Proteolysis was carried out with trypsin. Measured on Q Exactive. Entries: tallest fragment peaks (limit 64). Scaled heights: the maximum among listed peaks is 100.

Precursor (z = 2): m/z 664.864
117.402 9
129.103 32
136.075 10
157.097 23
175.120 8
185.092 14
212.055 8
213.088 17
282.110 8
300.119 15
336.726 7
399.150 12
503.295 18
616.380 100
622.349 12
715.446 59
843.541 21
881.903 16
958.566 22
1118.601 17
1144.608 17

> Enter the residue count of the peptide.
13 amino acid residues.

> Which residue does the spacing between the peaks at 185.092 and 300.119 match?
Gap 115.027: aspartate (D), residue mass 115.027.

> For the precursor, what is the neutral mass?
1327.713 Da, i.e. (m/z − 1.00728) × 2.

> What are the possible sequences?
SPDADKVLGGTIR
Confidence: near certain

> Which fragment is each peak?
157.10 a2; 175.12 y1; 185.09 b2; 213.09 int PD; 282.11 b3-H2O; 300.12 b3; 399.15 int PDAD; 503.30 y5; 616.38 y6; 715.45 y7; 843.54 y8; 958.57 y9

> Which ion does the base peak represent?
m/z 616.380 is y6: the last 6 residues (LGGTIR), charge 1+.